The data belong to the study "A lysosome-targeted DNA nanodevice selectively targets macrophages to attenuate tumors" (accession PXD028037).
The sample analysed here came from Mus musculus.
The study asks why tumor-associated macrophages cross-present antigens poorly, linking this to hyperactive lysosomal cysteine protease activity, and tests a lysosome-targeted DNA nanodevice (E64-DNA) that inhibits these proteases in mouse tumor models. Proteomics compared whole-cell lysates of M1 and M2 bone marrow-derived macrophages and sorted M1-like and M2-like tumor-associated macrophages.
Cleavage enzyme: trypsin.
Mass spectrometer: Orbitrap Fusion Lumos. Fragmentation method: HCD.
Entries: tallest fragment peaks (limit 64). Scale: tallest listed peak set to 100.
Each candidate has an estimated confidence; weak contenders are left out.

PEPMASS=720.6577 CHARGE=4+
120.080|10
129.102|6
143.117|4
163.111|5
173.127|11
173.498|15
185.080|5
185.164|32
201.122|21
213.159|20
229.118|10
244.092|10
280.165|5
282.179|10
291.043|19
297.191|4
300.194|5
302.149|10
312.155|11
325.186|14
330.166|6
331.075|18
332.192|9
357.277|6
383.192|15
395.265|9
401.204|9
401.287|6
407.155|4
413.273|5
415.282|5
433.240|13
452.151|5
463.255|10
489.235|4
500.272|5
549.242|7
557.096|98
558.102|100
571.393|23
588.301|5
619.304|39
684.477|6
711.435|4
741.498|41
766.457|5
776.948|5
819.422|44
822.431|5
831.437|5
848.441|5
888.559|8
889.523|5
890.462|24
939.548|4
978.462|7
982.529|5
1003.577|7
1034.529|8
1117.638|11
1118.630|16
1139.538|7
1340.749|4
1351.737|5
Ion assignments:
y4	332.19
y5 +T	433.24
y7 +GE	619.30
y9 +VT	819.42
y10 +A	890.46
b2 +VI	213.16
b3 +S	300.19
b4 +I	413.27
b7 +INA	711.44
b15²⁺	776.95
y1-H2O	129.10
y9-H2O²⁺	401.20
b3-H2O	282.18
b4-H2O	395.27
a2	185.16
int KAP	297.19
int LTD-H2O	312.16
int PLN	325.19
int LTD	330.17
Best hit: VISIINAALTDIEKAPLNIAVTGETGAGK
Chance of being right: 0.90
Modifications: none
Chemical formula: C127H219N33O42
Monoisotopic mass: 2878.6015 Da
Share of listed intensity explained: 31%
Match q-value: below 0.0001
Residues whose order the peaks leave open: V1-I2, I5-A7, A8-A15, P16-I19, V21-T22, G23-E24, G26-K29